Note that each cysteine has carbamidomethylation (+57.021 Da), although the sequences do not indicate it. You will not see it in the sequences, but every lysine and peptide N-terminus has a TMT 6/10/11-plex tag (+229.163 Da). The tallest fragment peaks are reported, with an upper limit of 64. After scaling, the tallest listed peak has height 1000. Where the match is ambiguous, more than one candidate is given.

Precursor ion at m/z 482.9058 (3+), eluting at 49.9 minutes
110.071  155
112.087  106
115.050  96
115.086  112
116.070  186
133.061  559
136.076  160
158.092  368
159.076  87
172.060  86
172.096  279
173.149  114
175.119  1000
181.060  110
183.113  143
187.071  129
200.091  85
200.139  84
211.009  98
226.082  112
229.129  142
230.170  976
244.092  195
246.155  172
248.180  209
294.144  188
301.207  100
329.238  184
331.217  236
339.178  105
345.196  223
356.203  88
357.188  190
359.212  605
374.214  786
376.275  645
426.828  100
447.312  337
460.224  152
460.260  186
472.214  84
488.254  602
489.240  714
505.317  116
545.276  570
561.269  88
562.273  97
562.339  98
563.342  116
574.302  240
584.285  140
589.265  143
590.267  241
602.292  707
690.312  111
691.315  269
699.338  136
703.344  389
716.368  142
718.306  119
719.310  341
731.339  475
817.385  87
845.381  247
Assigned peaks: 175.119: y1, 230.170: tag ion, 374.214: y3, 489.240: y4, 602.292: b4, 359.212: b1, 488.254: b2, 545.276: b3, 731.339: b5, 703.344: a5, 158.092: y1-NH3, 845.381: b6, 574.302: a4, 331.217: a1, 244.092: int(EN), 357.188: y3-NH3, 460.260: a2, 246.155: y2, 716.368: y6, 229.129: y2-NH3, 584.285: b4-H2O, 699.338: y6-NH3, 187.071: int(EG), 226.082: int(EN-H2O), 112.087: Imm-R-NH3, 115.050: int(GG), 356.203: y3-H2O, 817.385: a6, 159.076: int(EG-CO), 472.214: y4-NH3
Candidate: EEGGENLDQAR - 0.99
Mods: only the fixed ones
Molecular formula: C55[13C]4H96N17[15N]O24
Calculated monoisotopic mass: 1445.6949 Da
Precursor error: +0.4 ppm
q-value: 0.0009
Protein's organism: Homo sapiens
Order taken from the database: none

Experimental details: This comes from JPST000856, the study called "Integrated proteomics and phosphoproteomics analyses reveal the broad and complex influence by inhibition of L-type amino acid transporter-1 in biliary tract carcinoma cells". Species of origin: Homo sapiens. Recorded for this sample: strain: KKU-055; material: biliary tract cancer cells; extract: whole proteome. The digestion used trypsin. Run on Q Exactive.